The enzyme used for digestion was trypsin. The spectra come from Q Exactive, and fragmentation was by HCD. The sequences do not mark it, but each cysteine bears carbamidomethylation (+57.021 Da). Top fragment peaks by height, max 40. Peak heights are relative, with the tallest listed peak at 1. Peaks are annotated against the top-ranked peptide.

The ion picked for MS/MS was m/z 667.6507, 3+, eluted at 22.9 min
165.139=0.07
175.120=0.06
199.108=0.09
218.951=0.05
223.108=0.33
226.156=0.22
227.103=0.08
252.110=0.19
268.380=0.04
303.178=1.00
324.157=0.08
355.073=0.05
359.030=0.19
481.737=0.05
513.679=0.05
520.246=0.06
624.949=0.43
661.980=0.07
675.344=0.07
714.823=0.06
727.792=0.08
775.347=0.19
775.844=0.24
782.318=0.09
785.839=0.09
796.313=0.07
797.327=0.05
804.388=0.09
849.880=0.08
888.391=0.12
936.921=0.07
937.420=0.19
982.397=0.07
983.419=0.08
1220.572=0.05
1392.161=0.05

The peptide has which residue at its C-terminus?
Residue: arginine (R).

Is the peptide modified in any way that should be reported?
No, there is none to report.

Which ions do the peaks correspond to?
175.120: y1
303.178: y2
675.344: y5
804.388: y6
481.737: y8^2
775.347: y13^2
888.391: y15^2
936.921: y16^2
624.949: y16^3
226.156: b2
520.246: b9^2
849.880: b15^2
199.108: internal PE-28
227.103: internal PE
324.157: internal PPE
775.844: y13^2 isotope

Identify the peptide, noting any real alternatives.
KPPEPMTEESAEEKDQR
Match probability: 0.99